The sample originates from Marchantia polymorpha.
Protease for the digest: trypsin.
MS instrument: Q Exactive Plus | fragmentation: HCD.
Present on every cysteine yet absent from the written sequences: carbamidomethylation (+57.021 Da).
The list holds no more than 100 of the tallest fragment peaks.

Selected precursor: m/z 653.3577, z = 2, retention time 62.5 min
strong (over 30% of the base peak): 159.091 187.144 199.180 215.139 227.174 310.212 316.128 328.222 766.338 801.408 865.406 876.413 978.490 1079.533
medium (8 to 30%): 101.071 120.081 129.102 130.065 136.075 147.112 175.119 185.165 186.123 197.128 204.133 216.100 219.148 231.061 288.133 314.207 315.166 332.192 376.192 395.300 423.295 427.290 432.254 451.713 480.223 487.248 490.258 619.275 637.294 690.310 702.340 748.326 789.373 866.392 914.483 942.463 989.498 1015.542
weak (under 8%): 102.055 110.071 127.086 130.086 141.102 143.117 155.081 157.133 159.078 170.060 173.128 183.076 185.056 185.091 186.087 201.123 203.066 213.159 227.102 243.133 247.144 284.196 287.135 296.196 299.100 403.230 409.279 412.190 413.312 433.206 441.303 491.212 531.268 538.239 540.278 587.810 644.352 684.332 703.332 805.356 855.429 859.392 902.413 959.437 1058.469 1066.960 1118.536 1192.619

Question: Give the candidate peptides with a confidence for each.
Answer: LLTLVEM[Oxidation]SAQGK
Certainty: 99%

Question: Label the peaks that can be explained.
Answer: 147.11 (y1) | 204.13 (y2) | 332.19 (y3) | 403.23 (y4) | 490.26 (y5) | 637.29 (y6) | 766.34 (y7) | 865.41 (y8) | 433.21 (y8 2+) | 978.49 (y9) | 1079.53 (y10) | 1192.62 (y11) | 227.17 (b2) | 328.22 (b3) | 441.30 (b4) | 129.10 (y1-H2O) | 130.09 (y1-NH3) | 186.12 (y2-H2O) | 315.17 (y3-NH3) | 702.34 (y7-CH4SO) | 748.33 (y7-H2O) | 801.41 (y8-CH4SO) | 1015.54 (y10-CH4SO) | 531.27 (y10-H2O 2+) | 587.81 (y11-H2O 2+) | 310.21 (b3-H2O) | 423.30 (b4-H2O) | 199.18 (a2) | 413.31 (a4) | 644.35 (p-H2O 2+) | 185.17 (internal LV-CO) | 186.09 (internal QG) | 187.14 (internal LT-CO) | 197.13 (internal LT-H2O) | 213.16 (internal LV) | 215.14 (internal LT) | 287.14 (internal SAQ) | 296.20 (internal TLV-H2O) | 314.21 (internal TLV) | 427.29 (internal LTLV) | 101.07 (immonium Q) | 102.06 (immonium E)
Looks chimeric with: WEISVAQDGSGR (2+), giving 175.12 (y1) | 316.13 (b2) | 376.19 (y4) | 619.28 (y6) | 690.31 (y7) | 876.41 (y9) | 989.50 (y10) | 1118.54 (y11)